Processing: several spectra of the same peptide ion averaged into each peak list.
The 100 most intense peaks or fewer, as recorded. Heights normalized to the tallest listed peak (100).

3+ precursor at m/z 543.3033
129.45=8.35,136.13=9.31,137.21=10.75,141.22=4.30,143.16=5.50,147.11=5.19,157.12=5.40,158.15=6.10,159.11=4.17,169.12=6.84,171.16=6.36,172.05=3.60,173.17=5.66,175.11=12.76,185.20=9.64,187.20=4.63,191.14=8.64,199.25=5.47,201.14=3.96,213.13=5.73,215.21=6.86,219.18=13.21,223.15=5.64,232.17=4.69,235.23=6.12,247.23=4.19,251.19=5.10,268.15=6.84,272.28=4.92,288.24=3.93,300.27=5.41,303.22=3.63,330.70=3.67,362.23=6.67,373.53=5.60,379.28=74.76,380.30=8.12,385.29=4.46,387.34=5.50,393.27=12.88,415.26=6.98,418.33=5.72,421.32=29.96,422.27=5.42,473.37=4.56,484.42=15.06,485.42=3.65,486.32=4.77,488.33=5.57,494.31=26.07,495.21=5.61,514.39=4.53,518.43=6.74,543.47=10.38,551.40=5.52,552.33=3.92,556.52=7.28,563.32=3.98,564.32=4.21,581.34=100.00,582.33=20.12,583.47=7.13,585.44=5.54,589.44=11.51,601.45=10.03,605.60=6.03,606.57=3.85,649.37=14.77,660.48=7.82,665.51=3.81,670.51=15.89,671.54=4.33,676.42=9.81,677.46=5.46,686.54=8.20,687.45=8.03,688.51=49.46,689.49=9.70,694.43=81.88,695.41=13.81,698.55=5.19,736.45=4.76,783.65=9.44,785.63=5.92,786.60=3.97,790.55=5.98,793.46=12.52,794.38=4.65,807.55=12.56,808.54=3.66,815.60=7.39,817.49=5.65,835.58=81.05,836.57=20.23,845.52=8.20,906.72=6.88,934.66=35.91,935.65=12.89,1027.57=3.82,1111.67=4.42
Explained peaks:
* 175.11 = y1 +R
* 232.17 = y2 +G
* 379.28 = y3 +F
* 494.31 = y4 +D
* 581.34 = y5 +S
* 694.43 = y6 +L
* 793.46 = y7 +V
* 171.16 = b2 +AV
* 421.32 = b4 +LH
* 518.43 = b5 +P
* 589.44 = b6 +A
* 688.51 = b7 +V
* 835.58 = b8 +F
* 418.33 = b8²⁺
* 934.66 = b9 +V
* 158.15 = y1-NH3
* 215.21 = y2-NH3
* 362.23 = y3-NH3
* 563.32 = y5-H2O
* 564.32 = y5-NH3
* 676.42 = y6-H2O
* 670.51 = b7-H2O
* 143.16 = a2
* 380.30 = y3 iso1
* 422.27 = b4 iso1
* 495.21 = y4 iso1
* 582.33 = y5 iso1
* 671.54 = b7-H2O iso1
* 689.49 = b7 iso1
* 695.41 = y6 iso1
* 794.38 = y7 iso1
* 836.57 = b8 iso1
* 935.65 = b9 iso1
Proposed peptides:
1. AVLHPAVFVLSDFGR, high
Monoisotopic mass: 1626.8882 Da
Intensity explained: 62%
Residues the ladder does not order: A1-V2, L3-H4

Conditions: Organism: Zea mays. MS2 fragmentation method: HCD. Fragment m/z values are accurate only to about 0.5.